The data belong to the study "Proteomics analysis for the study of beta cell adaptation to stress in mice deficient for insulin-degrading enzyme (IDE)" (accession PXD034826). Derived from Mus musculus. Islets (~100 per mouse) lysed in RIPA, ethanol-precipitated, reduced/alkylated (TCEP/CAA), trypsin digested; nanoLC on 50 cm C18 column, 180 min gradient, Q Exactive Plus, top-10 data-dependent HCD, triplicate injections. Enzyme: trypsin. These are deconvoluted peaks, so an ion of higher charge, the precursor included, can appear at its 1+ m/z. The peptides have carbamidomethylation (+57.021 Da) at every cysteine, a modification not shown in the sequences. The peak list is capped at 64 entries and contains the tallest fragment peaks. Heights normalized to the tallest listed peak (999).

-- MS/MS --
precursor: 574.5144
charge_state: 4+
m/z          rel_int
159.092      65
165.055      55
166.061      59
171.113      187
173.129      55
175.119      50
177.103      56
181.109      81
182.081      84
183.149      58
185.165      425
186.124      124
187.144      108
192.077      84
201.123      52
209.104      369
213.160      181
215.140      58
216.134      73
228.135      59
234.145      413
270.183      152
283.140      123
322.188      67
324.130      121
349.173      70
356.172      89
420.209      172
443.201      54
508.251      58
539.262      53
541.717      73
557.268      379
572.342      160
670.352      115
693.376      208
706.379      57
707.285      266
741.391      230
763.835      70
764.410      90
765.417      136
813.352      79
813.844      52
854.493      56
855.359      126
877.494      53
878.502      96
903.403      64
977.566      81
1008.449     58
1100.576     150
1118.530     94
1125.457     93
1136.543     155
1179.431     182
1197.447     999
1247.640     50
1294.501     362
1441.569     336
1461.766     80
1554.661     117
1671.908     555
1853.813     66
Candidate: AHFSISNSAEDPFIAIHADSK + a calcium ion in place of two protons (+37.947 Da) (site open) 0.90
Labelled peaks:
- 173.129: internal-SI-CO
- 181.109: a2
- 201.123: internal-SI
- 209.104: b2
- 216.134: y2-H2O
- 234.145: y2
- 322.188: internal-AIH
- 324.130: internal-HAD
- 349.173: y3
- 356.172: b3
- 420.209: y4
- 443.201: b4
- 539.262: y5-H2O
- 557.268: y5
- 670.352: y6
- 741.391: y7
- 813.352: b15++
- 1179.431: b11-H2O
- 1197.447: b11
- 1294.501: b12
- 1441.569: b13
- 1554.661: b14